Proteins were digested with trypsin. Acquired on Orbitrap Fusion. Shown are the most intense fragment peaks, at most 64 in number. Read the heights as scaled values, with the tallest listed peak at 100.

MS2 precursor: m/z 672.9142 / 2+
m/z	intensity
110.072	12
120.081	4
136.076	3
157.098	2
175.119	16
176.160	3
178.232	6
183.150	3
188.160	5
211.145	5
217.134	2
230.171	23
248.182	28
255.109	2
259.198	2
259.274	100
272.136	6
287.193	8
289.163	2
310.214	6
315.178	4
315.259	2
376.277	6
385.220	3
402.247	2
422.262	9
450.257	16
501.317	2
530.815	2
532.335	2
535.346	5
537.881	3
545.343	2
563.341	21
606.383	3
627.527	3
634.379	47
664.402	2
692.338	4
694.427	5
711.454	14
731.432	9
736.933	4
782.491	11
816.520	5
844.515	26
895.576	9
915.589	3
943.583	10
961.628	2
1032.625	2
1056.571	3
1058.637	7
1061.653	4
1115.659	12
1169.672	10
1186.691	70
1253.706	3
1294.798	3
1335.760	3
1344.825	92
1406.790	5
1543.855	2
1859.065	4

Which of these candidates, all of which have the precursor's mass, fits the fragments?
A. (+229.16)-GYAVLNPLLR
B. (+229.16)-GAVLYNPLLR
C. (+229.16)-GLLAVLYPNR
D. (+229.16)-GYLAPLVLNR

D. b and y ions matched: 5 for A, 3 for B, 4 for C and 15 for D.

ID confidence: very high
Annotated peaks:
mz,ion
136.076,imm(Y)
175.119,y1
230.171,cleaved tag
259.198,a1
272.136,y2-NH3
287.193,b1
289.163,y2
310.214,int(PLV)
385.220,y3-NH3
402.247,y3
422.262,a2
450.257,b2
501.317,y4
535.346,a3
563.341,b3
606.383,a4
634.379,b4
664.402,prec-NH3^2
694.427,y6-NH3
711.454,y6
731.432,b5
782.491,y7
816.520,a6
844.515,b6
895.576,y8
915.589,a7
943.583,b7
1058.637,y9
1344.825,prec